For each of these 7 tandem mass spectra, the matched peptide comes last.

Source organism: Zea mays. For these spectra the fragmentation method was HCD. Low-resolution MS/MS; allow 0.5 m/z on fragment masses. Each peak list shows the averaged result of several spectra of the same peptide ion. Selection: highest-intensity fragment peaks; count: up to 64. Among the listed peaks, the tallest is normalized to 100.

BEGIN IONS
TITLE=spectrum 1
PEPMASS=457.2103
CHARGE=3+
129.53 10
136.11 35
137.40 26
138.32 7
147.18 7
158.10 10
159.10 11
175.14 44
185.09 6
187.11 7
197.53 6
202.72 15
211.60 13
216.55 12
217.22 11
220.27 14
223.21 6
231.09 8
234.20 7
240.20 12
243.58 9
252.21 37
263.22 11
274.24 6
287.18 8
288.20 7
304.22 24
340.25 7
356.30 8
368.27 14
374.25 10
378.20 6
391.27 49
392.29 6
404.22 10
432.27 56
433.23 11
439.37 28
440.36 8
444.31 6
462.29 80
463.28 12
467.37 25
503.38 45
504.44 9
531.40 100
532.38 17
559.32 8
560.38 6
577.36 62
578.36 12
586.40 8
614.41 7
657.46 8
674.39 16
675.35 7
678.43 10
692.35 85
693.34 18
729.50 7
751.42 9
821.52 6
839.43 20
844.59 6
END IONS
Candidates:
#1 M(ox)RQVFDDASER (0.99)
Modifications: oxidation on M1
Assigned peaks: 175.14 is y1, 391.27 is y3, 462.29 is y4, 577.36 is y5, 692.35 is y6, 839.43 is y7, 432.27 is b3, 531.40 is b4, 678.43 is b5, 374.25 is y3-NH3, 444.31 is y4-H2O, 559.32 is y5-H2O, 404.22 is a3, 503.38 is a4, 287.18 is b2-NH3 or y2-NH3, 304.22 is y2 or b2, 392.29 is y3 13C, 433.23 is b3 13C, 463.28 is y4 13C, 532.38 is b4 13C, 578.36 is y5 13C, 693.34 is y6 13C

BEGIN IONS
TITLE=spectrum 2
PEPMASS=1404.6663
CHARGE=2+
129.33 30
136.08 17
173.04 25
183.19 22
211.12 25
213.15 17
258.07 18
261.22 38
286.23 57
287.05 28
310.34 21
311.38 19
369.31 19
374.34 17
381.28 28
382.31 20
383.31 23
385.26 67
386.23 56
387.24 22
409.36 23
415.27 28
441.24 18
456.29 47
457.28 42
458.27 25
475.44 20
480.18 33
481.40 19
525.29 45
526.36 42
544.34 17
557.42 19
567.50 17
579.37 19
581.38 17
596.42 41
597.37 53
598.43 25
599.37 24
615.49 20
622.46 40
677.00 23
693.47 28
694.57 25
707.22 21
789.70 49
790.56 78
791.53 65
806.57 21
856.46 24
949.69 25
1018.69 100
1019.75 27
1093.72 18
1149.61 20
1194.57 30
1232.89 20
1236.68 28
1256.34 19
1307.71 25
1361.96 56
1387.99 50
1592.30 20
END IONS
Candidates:
#1 LPSPMGESAVDC(cam)GSLASMPDIAFTIGGK (0.90)
Modifications: carbamidomethylation on C12
Assigned peaks: 261.22 is y3, 374.34 is y4, 475.44 is y5, 622.46 is y6, 693.47 is y7, 806.57 is y8, 1018.69 is y10, 1149.61 is y11, 1236.68 is y12, 1307.71 is y13, 1256.34 is y25 2+, 211.12 is b2, 183.19 is a2, 1019.75 is y10 13C

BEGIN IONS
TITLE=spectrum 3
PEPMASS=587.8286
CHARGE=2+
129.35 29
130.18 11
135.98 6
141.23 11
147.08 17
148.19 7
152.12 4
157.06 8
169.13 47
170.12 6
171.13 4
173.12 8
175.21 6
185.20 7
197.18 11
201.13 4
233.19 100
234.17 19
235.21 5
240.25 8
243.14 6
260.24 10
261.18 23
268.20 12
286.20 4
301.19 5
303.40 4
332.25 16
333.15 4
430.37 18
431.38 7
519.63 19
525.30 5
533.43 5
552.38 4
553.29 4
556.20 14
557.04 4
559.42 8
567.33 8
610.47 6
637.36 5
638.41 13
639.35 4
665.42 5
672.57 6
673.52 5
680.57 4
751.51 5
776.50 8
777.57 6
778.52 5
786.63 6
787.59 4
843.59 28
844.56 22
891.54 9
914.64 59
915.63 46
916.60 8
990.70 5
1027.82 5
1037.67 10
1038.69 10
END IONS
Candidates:
#1 M(ox)IAGNLEGLIK (0.99)
Modifications: oxidation on M1
Assigned peaks: 147.08 is y1, 260.24 is y2, 430.37 is y4, 559.42 is y5, 672.57 is y6, 786.63 is y7, 843.59 is y8, 914.64 is y9, 1027.82 is y10, 261.18 is b2, 332.25 is b3, 233.19 is a2

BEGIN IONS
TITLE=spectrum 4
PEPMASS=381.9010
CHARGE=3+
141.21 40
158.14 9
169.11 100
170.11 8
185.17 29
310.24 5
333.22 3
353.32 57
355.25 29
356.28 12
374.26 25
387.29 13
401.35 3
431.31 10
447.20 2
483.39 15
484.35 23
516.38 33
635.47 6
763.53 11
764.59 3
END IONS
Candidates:
#1 PALVYVPTRK (0.90)
Modifications: none
Assigned peaks: 763.53 is y6, 169.11 is b2, 387.29 is y3-NH3, 483.39 is y4-H2O, 484.35 is y4-NH3, 141.21 is a2, 353.32 is a4, 764.59 is y6 13C

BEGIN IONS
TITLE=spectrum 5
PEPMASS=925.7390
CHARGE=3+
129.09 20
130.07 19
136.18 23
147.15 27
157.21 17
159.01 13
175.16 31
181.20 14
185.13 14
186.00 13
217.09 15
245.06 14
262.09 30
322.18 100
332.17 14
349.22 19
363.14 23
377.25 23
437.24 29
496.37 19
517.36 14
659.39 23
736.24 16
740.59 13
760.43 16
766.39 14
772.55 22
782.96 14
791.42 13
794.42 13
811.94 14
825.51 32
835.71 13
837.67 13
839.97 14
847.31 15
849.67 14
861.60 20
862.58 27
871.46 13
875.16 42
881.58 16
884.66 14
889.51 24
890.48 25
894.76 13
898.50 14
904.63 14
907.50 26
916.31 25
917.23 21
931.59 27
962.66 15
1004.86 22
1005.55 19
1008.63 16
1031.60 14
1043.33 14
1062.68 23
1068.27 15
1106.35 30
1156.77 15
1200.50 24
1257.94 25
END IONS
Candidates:
#1 M(ox)NDSTSDFIVC(cam)QTHDHVLYFSDK (0.99)
Modifications: oxidation on M1 and carbamidomethylation on C11
Assigned peaks: 147.15 is y1, 349.22 is y3, 175.16 is y3 2+, 496.37 is y4, 659.39 is y5, 772.55 is y6, 871.46 is y7, 1008.63 is y8, 825.51 is y13 2+, 875.16 is y14 2+, 931.59 is y15 2+, 1062.68 is y17 2+, 1106.35 is y18 2+, 1156.77 is y19 2+, 1200.50 is y20 2+, 377.25 is b3, 884.66 is b15 2+, 129.09 is y1-H2O, 332.17 is y3-NH3, 245.06 is b2-NH3 or y2-NH3, 262.09 is y2 or b2, 1257.94 is y21 2+ or b21 2+, 136.18 is imm(Y)

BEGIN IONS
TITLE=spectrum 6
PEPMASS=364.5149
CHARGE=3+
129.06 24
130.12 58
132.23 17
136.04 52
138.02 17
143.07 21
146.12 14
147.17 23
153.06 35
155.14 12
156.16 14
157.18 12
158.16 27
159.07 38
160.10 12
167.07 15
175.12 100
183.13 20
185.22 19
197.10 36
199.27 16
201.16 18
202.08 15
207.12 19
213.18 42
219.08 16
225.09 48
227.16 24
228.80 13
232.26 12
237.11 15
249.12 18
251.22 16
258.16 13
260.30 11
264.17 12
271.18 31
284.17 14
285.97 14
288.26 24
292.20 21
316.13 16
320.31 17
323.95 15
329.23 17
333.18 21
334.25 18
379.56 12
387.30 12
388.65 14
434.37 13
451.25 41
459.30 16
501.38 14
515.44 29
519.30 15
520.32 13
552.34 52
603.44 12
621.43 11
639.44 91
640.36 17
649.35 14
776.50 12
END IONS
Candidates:
#1 PMSHSTYLR (0.99)
Modifications: none
Assigned peaks: 175.12 is y1, 288.26 is y2, 451.25 is y3, 552.34 is y4, 639.44 is y5, 320.31 is y5 2+, 776.50 is y6, 388.65 is y6 2+, 316.13 is b3, 227.16 is b4 2+, 459.30 is b8 2+, 158.16 is y1-NH3, 201.16 is a2, 136.04 is imm(Y), 640.36 is y5 13C

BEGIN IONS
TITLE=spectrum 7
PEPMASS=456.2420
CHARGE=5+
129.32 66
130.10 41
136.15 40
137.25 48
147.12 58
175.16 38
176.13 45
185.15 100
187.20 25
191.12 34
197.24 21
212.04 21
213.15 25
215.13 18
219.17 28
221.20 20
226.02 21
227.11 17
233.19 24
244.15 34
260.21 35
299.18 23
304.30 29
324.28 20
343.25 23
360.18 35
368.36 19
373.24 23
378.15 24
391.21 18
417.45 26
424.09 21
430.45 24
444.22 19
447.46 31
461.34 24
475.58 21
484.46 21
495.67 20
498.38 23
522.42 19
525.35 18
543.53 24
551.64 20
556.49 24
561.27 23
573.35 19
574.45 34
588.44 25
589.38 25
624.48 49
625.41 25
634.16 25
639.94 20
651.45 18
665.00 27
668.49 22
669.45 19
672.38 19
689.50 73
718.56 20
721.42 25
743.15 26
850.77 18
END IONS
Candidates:
#1 LVFAM(ox)NTHVHADHVTGTGLIK (0.99)
Modifications: oxidation on M5
Assigned peaks: 147.12 is y1, 260.21 is y2, 373.24 is y3, 187.20 is y3 2+, 430.45 is y4, 588.44 is y6, 689.50 is y7, 556.49 is y11 2+, 743.15 is y14 2+, 850.77 is y16 2+, 213.15 is b2, 360.18 is b3, 672.38 is y7-NH3, 185.15 is a2